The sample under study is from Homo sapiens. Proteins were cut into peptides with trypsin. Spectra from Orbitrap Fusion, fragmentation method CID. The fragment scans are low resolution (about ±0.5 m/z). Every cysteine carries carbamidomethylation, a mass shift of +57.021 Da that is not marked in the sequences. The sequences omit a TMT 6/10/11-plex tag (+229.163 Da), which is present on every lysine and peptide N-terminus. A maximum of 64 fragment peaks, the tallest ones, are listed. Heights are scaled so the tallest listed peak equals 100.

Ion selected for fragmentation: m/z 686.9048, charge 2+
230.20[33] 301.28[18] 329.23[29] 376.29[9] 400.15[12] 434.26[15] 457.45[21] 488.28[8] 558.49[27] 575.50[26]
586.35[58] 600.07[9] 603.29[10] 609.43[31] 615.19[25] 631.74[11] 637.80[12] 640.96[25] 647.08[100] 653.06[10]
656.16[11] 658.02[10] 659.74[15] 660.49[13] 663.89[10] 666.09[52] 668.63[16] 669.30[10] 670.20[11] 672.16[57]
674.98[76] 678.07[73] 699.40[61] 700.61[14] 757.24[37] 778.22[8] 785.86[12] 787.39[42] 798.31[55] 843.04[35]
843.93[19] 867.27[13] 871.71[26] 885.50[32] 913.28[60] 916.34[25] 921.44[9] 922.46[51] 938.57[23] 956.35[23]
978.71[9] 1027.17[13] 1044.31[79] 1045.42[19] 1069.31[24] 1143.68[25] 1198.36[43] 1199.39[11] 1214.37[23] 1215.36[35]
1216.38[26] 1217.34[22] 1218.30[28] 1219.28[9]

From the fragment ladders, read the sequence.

The precursor at m/z 686.9048, charge 2+, has a neutral mass of 1371.795 Da.

y series (read from the C-terminus; start 19.018, water plus a proton):
y? 488.28: +469.26 = a gap that this step does not resolve
y? 575.50: +87.22 = S
y? 787.39: +211.89 = a gap that may be D + P, or L/I + V (this step gives no order)
y? 916.34: +128.95 = E
y? 1044.31: +127.97 = Q
Mass difference, last y ion to MH+: 328.49 = V with the terminal +229.16

The b-ion series, read from the N-terminus, with a start of 1.007 (one proton):
b1 329.23: +328.22 = V with the terminal +229.16
b2 457.45: +128.22 = Q
b3 586.35: +128.90 = E
b4 699.40: +113.05 = L/I
b5 798.31: +98.91 = V
b6 885.50: +87.19 = S
b7 956.35: +70.85 = A
Delta mass, final b ion to full peptide (MH+ minus water): 398.44 = a gap that this step does not resolve

From these steps alone: VQELVSA<gap 398.44>. L stands for leucine or isoleucine, which have the same mass.

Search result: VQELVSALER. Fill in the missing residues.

398.44 = LER (calculated 398.228)
The whole peptide comes to 1371.792 Da, against 1371.795 measured.

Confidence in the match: secure
What each peak is: 301.28 is a1 | 329.23 is b1 | 400.15 is y3-NH3 | 457.45 is b2 | 488.28 is y4 | 575.50 is y5 | 586.35 is b3 | 678.07 is prec-H2O 2+ | 699.40 is b4 | 787.39 is y7 | 798.31 is b5 | 885.50 is b6 | 916.34 is y8 | 938.57 is b7-H2O | 956.35 is b7 | 1044.31 is y9 | 1045.42 is y9 13C